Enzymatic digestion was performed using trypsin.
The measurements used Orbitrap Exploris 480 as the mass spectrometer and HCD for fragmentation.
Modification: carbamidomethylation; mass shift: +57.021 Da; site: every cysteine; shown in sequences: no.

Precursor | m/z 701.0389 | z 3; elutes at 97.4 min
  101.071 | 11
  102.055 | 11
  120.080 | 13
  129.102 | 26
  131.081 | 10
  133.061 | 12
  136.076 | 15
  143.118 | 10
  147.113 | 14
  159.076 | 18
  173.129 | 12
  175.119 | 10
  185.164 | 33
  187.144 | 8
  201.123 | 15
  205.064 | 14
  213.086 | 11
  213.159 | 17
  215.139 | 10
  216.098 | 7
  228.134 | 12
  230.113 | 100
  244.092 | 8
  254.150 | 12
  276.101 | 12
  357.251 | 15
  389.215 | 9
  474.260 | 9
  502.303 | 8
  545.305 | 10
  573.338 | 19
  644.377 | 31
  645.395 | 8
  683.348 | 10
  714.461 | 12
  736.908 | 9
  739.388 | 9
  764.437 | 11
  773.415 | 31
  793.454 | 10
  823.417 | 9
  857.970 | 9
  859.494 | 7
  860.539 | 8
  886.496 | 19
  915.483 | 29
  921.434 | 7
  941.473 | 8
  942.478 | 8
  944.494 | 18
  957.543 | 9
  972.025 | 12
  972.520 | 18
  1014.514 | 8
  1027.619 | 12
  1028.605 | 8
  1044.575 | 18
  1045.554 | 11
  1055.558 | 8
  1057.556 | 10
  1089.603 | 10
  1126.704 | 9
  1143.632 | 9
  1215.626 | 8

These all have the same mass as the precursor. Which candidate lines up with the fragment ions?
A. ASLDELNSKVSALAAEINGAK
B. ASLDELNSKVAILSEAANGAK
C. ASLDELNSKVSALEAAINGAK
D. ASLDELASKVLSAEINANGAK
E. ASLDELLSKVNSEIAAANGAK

Choice C (ASLDELNSKVSALEAAINGAK). A count of matched b and y ions gives 17 for A, 12 for B, 19 for C, 9 for D and 10 for E.

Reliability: 99%
Labelled peaks: 147.11 -> y1; 389.22 -> y4; 502.30 -> y5; 573.34 -> y6; 644.38 -> y7; 773.42 -> y8; 886.50 -> y9; 957.54 -> y10; 1044.58 -> y11; 1143.63 -> y12; 736.91 -> y15^2; 793.45 -> y16^2; 857.97 -> y17^2; 915.48 -> y18^2; 972.03 -> y19^2; 159.08 -> b2; 1057.56 -> b10; 1215.63 -> b12; 942.48 -> b19^2; 129.10 -> y1-H2O; 201.12 -> y2-NH3; 254.15 -> b3-H2O; 941.47 -> b9-NH3; 131.08 -> a2; 102.06 -> imm(E); 972.52 -> y19^2+i
Likely also present: M[+15.9949]GAVDVVPFIPIK (2+, m/z 701.39): 205.06 -> b2; 276.10 -> b3; 357.25 -> y3; 714.46 -> y6; 1027.62 -> y9